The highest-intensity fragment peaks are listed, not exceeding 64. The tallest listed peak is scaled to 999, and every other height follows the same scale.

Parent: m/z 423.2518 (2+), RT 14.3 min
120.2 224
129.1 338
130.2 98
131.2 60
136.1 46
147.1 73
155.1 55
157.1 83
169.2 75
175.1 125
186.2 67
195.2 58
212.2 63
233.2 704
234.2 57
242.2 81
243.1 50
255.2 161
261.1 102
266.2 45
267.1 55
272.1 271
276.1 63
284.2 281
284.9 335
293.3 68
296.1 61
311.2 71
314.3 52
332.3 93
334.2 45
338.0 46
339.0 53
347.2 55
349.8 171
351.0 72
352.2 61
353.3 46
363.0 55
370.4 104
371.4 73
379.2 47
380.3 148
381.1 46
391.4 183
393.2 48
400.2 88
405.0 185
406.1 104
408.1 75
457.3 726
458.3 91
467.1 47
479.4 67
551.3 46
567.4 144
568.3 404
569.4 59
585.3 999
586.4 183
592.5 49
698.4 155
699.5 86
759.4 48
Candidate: FLQGKPR
Est. probability: 0.99
Elemental formula: C39H64N12O9 | Monoisotopic mass: 844.4919 Da | Bond coverage: 6 of 6 | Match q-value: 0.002 | From protein: E3 ubiquitin-protein ligase RNF213 (RNF213, Q63HN8) | Species: Homo sapiens | Observed mass: 844.489 Da | Order not fixed by the main ion series: none
Fragment annotation:
157.1 → y1-H2O
175.1 → y1
233.2 → a2
255.2 → y2-NH3
261.1 → b2
272.1 → y2
349.8 → y6++
400.2 → y3
457.3 → y4
458.3 → y4 M+1
568.3 → y5-NH3
569.4 → y5-NH3 M+1
585.3 → y5
586.4 → y5 M+1
698.4 → y6
699.5 → y6 M+1

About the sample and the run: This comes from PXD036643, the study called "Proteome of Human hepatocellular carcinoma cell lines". organism=Homo sapiens. Proteomic profiling of nine commonly used hepatocellular carcinoma cell lines, with each cell line's digest fractionated by high-pH reversed-phase chromatography into six fractions and analysed by data-dependent LC-MS/MS. The aim is a proteome overview of the cell lines and a spectral library for DIA quantification. The runs here are the six fractions of one replicate of the HCCLM3 cell line. The sample: run type: fraction series; strain: HCCLM3; material: cultured cells; health: hepatocellular carcinoma; medium: DMEM with 10% fetal bovine serum; extract: whole-cell lysate tryptic peptides, high-pH reversed-phase fractionated; fraction: 5. The protease used was trypsin. Instrument: Q Exactive HF (fragmentation by HCD). Low-resolution MS/MS; allow 0.5 m/z on fragment masses.